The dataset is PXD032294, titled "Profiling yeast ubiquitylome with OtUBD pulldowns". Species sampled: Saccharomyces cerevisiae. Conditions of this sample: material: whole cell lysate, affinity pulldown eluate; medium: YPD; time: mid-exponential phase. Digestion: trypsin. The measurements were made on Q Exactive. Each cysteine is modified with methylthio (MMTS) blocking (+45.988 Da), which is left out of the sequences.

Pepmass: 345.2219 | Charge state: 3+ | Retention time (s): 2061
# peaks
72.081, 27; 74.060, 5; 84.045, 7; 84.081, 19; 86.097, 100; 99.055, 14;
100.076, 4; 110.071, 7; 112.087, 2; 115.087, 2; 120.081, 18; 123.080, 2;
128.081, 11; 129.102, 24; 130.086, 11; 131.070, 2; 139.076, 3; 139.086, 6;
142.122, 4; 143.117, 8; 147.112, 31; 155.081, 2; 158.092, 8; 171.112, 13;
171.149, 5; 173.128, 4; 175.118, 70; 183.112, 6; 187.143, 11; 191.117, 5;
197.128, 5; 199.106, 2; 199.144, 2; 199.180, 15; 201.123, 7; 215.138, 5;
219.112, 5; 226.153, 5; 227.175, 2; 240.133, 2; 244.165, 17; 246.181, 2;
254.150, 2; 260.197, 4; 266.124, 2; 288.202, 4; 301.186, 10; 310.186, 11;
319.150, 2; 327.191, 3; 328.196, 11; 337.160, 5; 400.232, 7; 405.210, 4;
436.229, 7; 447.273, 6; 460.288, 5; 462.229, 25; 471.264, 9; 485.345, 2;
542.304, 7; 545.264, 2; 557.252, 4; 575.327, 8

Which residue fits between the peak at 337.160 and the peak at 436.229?
The observed gap, 99.069, agrees with the residue mass of valine (V), 99.068.

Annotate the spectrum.
ion	m/z
immonium V	72.081
y1++	74.060
immonium Q-NH3	84.045
immonium K-NH3	84.081
immonium L/I	86.097
immonium H	110.071
y1-H2O	129.102
y1-NH3	130.086
y1	147.112
y2-H2O	226.153
y2	244.165
b2	266.124
b3-H2O	319.150
b3	337.160
b4	436.229
y4	485.345

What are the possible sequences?
- HQAVLLKPK	confident, 98%

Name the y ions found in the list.
y1, y2 and y4.